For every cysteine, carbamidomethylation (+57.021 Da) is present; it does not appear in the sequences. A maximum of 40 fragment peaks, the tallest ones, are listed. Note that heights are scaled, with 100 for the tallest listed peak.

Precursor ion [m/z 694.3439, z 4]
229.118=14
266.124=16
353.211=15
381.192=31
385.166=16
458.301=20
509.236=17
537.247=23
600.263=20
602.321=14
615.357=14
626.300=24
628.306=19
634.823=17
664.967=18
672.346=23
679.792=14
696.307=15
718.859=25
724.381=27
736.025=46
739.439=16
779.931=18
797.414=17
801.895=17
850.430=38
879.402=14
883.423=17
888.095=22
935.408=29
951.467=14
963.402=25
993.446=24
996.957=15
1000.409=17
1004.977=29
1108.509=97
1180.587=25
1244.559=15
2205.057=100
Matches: {"LDLDLPVQHYVPEFPEKEYEGEK": "60%", "another sequence or form": "40%"}
Precursor neutral mass: 2773.346 Da
What each peak is: y18 2205.057, y9 1108.509, y16^2 1004.977, PVQHYV internal 724.381, y8-H2O 993.446, y10^2 628.306, b2 229.118

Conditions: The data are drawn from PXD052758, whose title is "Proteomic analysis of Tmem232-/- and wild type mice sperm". The sample originates from Mus musculus. Sample conditions: material: sperm from caudal epididymis; time: 8 weeks old; multiplexed genotypes: Tmem232 knockout and wild type. Proteins were proteolysed with trypsin. The instrument used was timsTOF Pro. Fragment m/z values are singly charged equivalents where a charge could be assigned, and as recorded otherwise.